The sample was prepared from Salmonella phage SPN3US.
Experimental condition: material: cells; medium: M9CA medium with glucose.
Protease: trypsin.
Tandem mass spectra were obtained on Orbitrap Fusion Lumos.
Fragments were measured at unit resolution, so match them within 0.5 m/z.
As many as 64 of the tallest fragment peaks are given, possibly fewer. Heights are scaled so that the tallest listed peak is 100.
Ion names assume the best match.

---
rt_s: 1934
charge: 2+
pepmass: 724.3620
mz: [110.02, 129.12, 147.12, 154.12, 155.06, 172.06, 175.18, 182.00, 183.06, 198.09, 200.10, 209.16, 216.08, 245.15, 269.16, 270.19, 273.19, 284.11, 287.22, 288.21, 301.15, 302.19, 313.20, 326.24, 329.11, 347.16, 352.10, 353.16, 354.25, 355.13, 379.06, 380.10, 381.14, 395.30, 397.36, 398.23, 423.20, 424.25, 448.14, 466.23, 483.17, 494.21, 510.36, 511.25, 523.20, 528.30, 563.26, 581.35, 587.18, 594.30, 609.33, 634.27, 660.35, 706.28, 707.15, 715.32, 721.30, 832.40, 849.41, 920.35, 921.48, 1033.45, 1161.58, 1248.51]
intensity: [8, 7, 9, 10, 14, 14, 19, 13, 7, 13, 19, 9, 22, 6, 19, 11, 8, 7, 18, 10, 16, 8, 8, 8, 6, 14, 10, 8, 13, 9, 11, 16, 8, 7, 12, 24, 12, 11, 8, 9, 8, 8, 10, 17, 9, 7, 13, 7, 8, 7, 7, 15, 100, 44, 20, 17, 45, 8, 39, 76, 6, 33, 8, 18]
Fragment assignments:
mz,ion
175.18,y1 +R
347.16,y3 +TA
563.26,y5 +SE
634.27,y6 +A
721.30,y7 +S
849.41,y8 +Q
920.35,y9 +A
1033.45,y10 +L
1161.58,y11 +Q
1248.51,y12 +S
660.35,y13^2 +A
200.10,b2 +QA
287.22,b3 +S
528.30,b5 +QL
329.11,y3-H2O
182.00,b2-H2O
269.16,b3-H2O
398.23,b4-NH3
510.36,b5-H2O
511.25,b5-NH3
172.06,a2
715.32,prec-H2O^2
921.48,y9 M+1
What it could be:
1. QASQLAQSASETAR - 99%
Modifications: none; Bond coverage: 11 of 13; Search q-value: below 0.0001; Observed mass: 1446.709 Da; Residues whose order the peaks leave open: S10-E11, T12-A13